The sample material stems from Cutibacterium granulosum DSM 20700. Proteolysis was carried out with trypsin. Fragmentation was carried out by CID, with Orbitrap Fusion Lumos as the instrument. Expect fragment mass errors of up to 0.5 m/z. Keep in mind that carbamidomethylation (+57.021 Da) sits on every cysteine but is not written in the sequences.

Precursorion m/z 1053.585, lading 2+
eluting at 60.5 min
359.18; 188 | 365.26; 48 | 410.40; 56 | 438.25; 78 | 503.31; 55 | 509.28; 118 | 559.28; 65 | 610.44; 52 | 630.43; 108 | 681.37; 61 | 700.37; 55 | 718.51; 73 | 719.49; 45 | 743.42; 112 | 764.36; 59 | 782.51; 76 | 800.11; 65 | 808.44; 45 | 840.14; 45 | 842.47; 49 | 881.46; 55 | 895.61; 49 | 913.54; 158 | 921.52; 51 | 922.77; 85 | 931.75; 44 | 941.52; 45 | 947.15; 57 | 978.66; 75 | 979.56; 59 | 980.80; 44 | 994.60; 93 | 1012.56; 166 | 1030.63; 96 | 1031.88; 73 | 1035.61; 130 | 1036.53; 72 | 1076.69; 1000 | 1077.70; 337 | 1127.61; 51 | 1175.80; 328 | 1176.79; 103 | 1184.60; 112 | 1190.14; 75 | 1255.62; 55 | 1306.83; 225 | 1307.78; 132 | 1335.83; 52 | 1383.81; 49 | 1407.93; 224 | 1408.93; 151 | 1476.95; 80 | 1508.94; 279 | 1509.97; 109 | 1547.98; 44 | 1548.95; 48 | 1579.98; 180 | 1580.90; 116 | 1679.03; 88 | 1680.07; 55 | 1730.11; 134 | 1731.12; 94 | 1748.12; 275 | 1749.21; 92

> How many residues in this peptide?
The peptide has 21 residues.

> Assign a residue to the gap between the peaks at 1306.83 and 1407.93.
For a gap of 101.10, the match is threonine (T), with residue mass 101.05.

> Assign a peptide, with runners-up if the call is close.
LGASVVATTMVPHVIASIPDK (99%)

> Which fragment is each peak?
| m/z | ion |
|---|---|
| 359.18 | y3 |
| 559.28 | y5 |
| 630.43 | y6 |
| 743.42 | y7 |
| 842.47 | y8 |
| 1076.69 | y10 |
| 1175.80 | y11 |
| 1306.83 | y12 |
| 1407.93 | y13 |
| 1508.94 | y14 |
| 1579.98 | y15 |
| 1679.03 | y16 |
| 840.14 | y16(2+) |
| 931.75 | b10 |
| 1030.63 | b11 |
| 1127.61 | b12 |
| 1476.95 | b15 |
| 1547.98 | b16 |
| 1748.12 | b18 |
| 410.40 | b5-H2O |
| 509.28 | b6-H2O |
| 681.37 | b8-H2O |
| 782.51 | b9-H2O |
| 913.54 | b10-H2O |
| 1012.56 | b11-H2O |
| 1730.11 | b18-H2O |
| 1335.83 | a14 |
| 1077.70 | y10+i |
| 1176.79 | y11+i |
| 1307.78 | y12+i |
| 1408.93 | y13+i |
| 1509.97 | y14+i |
| 1548.95 | b16+i |
| 1580.90 | y15+i |
| 1680.07 | y16+i |
| 1731.12 | b18-H2O+i |
| 1749.21 | b18+i |

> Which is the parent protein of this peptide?
DoxX family protein (H641_02078, U1FE81), residues 86 to 106.